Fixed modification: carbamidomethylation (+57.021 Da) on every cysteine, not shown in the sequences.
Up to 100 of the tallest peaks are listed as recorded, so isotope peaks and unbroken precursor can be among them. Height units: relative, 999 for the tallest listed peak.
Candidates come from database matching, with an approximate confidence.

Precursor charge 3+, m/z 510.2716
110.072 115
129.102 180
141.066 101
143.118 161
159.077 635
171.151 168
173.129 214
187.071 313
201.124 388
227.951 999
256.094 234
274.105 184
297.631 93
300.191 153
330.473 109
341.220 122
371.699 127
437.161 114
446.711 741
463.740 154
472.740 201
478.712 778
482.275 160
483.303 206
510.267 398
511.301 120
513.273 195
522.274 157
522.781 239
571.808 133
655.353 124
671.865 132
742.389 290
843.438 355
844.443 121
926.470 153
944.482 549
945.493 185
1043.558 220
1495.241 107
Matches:
1. DASLVVTTSGDHKAK - high, 99%
Mods: none
Molecular formula: C64H109N19O24
Calculated monoisotopic mass: 1527.7893 Da
Share of listed intensity explained: 54%
Bond coverage: 9 of 14
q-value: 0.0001
Neutral mass: 1527.793 Da
Order not shown by the fragments: D1-A2, G10-D11, H12-K15
Peak labels: 110.07 [immonium H] | 129.10 [y1-H2O] | 159.08 [a2] | 187.07 [b2] | 201.12 [y2-NH3] | 256.09 [b3-H2O] | 274.11 [b3] | 300.19 [internal SLV] | 371.70 [y7(2+)] | 463.74 [y9-H2O(2+)] | 472.74 [y9(2+)] | 483.30 [y4] | 513.27 [y10-H2O(2+)] | 522.27 [y10(2+)] | 571.81 [y11(2+)] | 655.35 [y6] | 671.87 [y13(2+)] | 742.39 [y7] | 843.44 [y8] | 844.44 [y8 iso1] | 926.47 [y9-H2O] | 944.48 [y9] | 945.49 [y9 iso1] | 1043.56 [y10]

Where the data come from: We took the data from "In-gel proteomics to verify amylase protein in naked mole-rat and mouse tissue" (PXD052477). Organisms in this study: Mus musculus and Heterocephalus glaber. Sample conditions: extract: in-gel tryptic digest. Enzyme: trypsin. Instrument used: Orbitrap Exploris 480. Fragmentation used: HCD.